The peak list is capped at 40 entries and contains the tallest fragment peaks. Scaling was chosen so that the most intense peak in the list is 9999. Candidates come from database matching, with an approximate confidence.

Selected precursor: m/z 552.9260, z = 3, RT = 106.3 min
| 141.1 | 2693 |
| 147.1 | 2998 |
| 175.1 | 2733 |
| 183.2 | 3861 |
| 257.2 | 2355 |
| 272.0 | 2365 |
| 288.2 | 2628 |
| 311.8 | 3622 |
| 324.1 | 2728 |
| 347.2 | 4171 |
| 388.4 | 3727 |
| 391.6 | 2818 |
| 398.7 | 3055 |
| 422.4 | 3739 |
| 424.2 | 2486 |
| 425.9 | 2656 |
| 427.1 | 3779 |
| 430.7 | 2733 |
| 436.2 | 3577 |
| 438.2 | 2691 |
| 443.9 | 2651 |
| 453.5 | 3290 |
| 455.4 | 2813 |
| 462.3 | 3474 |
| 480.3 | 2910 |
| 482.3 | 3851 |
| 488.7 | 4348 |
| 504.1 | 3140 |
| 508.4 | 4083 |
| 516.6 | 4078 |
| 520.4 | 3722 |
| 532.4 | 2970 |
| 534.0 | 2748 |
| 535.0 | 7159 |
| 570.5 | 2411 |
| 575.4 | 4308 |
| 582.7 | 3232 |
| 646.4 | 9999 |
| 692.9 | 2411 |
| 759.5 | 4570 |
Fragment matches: {"y6": 646.4, "y7": 759.5, "y5": 575.4, "y3": 347.2, "p-H3PO4^3": 520.4, "y4": 462.3, "y1": 147.1, "b2-H3PO4": 141.1, "y5^2": 288.2, "y8^2": 424.2}
Proposed sequence: S(+79.97)ADNQNTSLALDSLK, about even, 45%; else SADNQNTS(+79.97)LALDSLK, less likely, 30%; else SADNQNT(+79.97)SLALDSLK, less likely, 25%
Taxon: Saccharomyces cerevisiae

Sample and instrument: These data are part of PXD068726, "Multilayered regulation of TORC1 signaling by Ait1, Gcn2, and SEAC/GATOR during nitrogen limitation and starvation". The sample was prepared from Saccharomyces cerevisiae. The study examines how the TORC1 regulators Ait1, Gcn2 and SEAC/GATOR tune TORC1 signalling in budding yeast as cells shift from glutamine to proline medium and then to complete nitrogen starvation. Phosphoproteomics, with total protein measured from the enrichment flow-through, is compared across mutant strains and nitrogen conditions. Proteins were subjected to digestion with trypsin. Mass spectrometer used: Orbitrap Fusion Lumos. Fragment m/z values are accurate only to about 0.5.